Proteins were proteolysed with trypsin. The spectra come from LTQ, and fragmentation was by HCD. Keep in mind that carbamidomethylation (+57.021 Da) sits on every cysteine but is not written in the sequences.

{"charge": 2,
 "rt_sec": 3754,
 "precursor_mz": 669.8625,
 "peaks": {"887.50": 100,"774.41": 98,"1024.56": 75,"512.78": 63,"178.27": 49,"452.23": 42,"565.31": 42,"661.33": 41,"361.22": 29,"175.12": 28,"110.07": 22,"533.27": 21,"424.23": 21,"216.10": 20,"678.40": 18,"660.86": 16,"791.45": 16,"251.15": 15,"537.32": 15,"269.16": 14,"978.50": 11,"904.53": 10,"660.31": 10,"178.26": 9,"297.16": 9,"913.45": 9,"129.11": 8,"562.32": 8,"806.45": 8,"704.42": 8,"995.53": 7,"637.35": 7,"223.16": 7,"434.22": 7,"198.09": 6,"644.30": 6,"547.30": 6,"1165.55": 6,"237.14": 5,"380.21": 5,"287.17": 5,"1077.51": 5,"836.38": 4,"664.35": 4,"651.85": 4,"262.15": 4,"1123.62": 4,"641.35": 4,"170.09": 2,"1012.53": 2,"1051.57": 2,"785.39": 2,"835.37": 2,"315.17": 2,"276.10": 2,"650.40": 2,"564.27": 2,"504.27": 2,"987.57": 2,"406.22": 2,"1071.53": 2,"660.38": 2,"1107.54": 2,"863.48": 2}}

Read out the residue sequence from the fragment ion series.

The precursor at m/z 669.8625 with charge 2+ has a neutral mass of 1337.710 Da.

y ladder, read from the C-terminal end, beginning with water plus a proton (19.018):
y1 175.12: +156.10 = R
y2 262.15: +87.03 = S
y3 361.22: +99.07 = V
y5 533.27: +172.05 = perhaps D + G (order unknown)
y6 661.33: +128.06 = Q
y7 774.41: +113.08 = L/I
y8 887.50: +113.09 = L/I
y9 1024.56: +137.06 = H
y10 1123.62: +99.06 = V
End of the y ladder to MH+: 215.10 = perhaps N + T, or Q + S (order unknown)

Stepping through the b ions from the N-terminus, beginning from a proton (1.007):
b ion 216.10: +215.09 = perhaps N + T, or Q + S (order unknown)
b ion 315.17: +99.07 = V
b ion 452.23: +137.06 = H
b ion 565.31: +113.08 = L/I
b ion 678.40: +113.09 = L/I
b ion 806.45: +128.05 = Q
b ion 863.48: +57.03 = G
b ion 978.50: +115.02 = D
Final b -> MH+ less water: 342.21 = an unassigned stretch

Reading, N- to C-terminus: <gap 215.09>VHLLQGDVSR (unresolved stretches are given as masses). L is written for L/I.

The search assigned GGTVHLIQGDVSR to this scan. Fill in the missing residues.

215.09 = GGT (calculated 215.091)
Its calculated mass is 1337.705 Da, and the precursor gives 1337.710.

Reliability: 99%
Matched peaks: 175.12: y_1 | 262.15: y_2 | 361.22: y_3 | 533.27: y_5 | 661.33: y_6 | 774.41: y_7 | 887.50: y_8 | 1024.56: y_9 | 512.78: y_9^2+ | 1123.62: y_10 | 562.32: y_10^2+ | 641.35: y_12^2+ | 216.10: b_3 | 315.17: b_4 | 452.23: b_5 | 565.31: b_6 | 678.40: b_7 | 806.45: b_8 | 863.48: b_9 | 978.50: b_10 | 644.30: y_6-NH3 | 504.27: y_9-NH3^2+ | 198.09: b_3-H2O | 297.16: b_4-H2O | 434.22: b_5-H2O | 547.30: b_6-H2O | 660.38: b_7-H2O | 287.17: a_4 | 424.23: a_5 | 537.32: a_6 | 650.40: a_7 | 660.86: parent-H2O^2+ | 223.16: internal HL-CO | 237.14: internal VH | 251.15: internal HL | 110.07: immonium H